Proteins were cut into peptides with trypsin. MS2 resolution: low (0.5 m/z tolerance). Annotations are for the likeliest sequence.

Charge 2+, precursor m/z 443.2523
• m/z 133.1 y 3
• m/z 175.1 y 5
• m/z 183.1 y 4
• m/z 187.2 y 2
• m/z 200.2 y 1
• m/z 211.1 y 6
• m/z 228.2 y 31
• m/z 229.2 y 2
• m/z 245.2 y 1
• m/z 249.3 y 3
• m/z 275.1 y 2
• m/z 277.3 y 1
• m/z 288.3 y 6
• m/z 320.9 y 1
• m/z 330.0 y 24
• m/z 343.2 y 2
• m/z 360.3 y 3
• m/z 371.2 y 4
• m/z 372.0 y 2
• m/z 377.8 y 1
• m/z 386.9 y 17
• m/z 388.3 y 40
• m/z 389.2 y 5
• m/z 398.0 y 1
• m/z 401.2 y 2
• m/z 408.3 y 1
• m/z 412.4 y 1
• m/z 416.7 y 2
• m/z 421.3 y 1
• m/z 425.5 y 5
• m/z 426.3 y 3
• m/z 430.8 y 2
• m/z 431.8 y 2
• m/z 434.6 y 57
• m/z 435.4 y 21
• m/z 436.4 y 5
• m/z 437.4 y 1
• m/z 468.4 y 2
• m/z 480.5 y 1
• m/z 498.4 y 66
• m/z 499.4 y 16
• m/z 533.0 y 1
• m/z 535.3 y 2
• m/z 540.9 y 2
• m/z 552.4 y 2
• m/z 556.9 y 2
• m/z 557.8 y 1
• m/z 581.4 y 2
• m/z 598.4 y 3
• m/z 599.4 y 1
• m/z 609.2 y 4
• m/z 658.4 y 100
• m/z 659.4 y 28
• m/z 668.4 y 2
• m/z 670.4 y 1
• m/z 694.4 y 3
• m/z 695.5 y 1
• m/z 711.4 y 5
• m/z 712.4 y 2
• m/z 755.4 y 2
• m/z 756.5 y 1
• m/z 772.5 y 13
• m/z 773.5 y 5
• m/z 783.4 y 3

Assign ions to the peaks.
y1 = 175.1; y2 = 288.3; y3 = 401.2; y4 = 498.4; y5 = 658.4; y5^2 = 330.0; y6 = 772.5; y6^2 = 386.9; b2 = 228.2; b3 = 388.3; b5 = 598.4; b6 = 711.4; b2-17 = 211.1; b3-17 = 371.2; b4-17 = 468.4; b6-17 = 694.4; a3 = 360.3; p-18^2 = 434.6; b3+i = 389.2; y4+i = 499.4; b5+i = 599.4; y5+i = 659.4; b6-17+i = 695.5; b6+i = 712.4; y6+i = 773.5

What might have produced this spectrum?
INC[Carbamidomethyl]PILR [high, 99%]